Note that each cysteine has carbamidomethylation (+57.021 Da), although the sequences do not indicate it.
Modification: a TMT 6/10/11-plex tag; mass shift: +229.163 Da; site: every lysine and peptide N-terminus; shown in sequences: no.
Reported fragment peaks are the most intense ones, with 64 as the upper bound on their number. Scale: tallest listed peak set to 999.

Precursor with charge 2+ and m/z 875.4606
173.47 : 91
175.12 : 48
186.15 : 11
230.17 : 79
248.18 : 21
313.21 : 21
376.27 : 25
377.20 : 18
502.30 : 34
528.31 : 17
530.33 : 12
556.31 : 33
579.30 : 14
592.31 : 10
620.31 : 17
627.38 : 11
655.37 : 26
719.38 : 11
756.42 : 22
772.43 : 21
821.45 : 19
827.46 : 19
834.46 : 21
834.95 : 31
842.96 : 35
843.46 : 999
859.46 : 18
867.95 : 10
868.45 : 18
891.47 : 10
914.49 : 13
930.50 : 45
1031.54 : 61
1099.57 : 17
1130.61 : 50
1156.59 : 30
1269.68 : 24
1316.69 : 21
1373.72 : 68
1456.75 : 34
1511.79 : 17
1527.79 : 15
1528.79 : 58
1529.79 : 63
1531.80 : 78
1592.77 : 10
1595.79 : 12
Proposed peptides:
- M(ox)GWVTASNQIIER (99%)
Mods: oxidation on M1
Molecular formula: C73[13C]4H125N20[15N]O23S
Intensity explained: 71%
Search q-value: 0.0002
Protein: aromatic-amino-acid transaminase (CTHT_0057710, G0SCM0)
Protein positions: 437-449
Protein's organism: Chaetomium thermophilum
Measured neutral mass: 1748.907 Da
Order not fixed by the main ion series: N8-Q9, I10-E12
Assignments:
m/z 175.12: y1
m/z 530.33: y4
m/z 772.43: y6
m/z 859.46: y7
m/z 930.50: y8
m/z 1031.54: y9
m/z 1130.61: y10
m/z 1316.69: y11
m/z 1373.72: y12
m/z 377.20: b1
m/z 620.31: b3
m/z 719.38: b4
m/z 556.31: b3-CH4SO
m/z 655.37: b4-CH4SO
m/z 756.42: b5-CH4SO
m/z 827.46: b6-CH4SO
m/z 914.49: b7-CH4SO
m/z 1156.59: b9-CH4SO
m/z 1269.68: b10-CH4SO
m/z 1511.79: b12-CH4SO
m/z 592.31: a3
m/z 843.46: p-CH4SO^2
m/z 230.17: tag ion

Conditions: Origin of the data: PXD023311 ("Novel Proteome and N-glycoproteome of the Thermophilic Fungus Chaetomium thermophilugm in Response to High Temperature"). Sample from Thermochaetoides thermophila. Sample conditions: strain: CGMCC 3.17990; material: mycelium; medium: CCM medium; time: 3 days growth; temperature: 30, 50 and 55 °C mixed in one TMT set; fraction: 10. Peptides were produced with trypsin as the protease. MS instrument: Q Exactive Plus | fragmentation: HCD.